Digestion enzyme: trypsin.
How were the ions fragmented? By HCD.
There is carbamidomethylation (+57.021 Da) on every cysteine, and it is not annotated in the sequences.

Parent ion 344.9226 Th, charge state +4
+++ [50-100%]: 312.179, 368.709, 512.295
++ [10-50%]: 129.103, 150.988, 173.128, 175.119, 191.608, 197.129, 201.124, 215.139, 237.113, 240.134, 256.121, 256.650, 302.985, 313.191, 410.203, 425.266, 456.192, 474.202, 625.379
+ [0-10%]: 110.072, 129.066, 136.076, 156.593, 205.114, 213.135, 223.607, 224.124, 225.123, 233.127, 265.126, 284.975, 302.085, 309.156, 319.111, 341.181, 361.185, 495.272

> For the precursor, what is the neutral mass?
That works out to 1375.661 Da: (m/z − 1.00728) × 4.

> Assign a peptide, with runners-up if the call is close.
1. EKM[Oxidation]SMEISIHR (confidence 0.85)
2. EKMSM[Oxidation]EISIHR (confidence 0.15)
The site of the modification is ambiguous.

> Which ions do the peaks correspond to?
| m/z | ion |
|---|---|
| 512.295 | y4 |
| 368.709 | y6-H2O²⁺ |
| 312.179 | y2 |
| 474.202 | b4-H2O |
| 175.119 | y1 |
| 425.266 | y3 |
| 256.650 | y4²⁺ |
| 313.191 | y5²⁺ |
| 173.128 | internal-IS-CO |
| 240.134 | b2-H2O |
| 201.124 | internal-IS |
| 625.379 | y5 |
| 341.181 | b3-CH4SO |
| 110.072 | immonium H |
| 156.593 | y2²⁺ |
| 495.272 | y4-NH3 |
| 213.135 | y3²⁺ |

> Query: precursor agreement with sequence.
The m/z should be 344.9220 in theory, so the error is +1.8 ppm.

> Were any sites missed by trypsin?
1, after K2.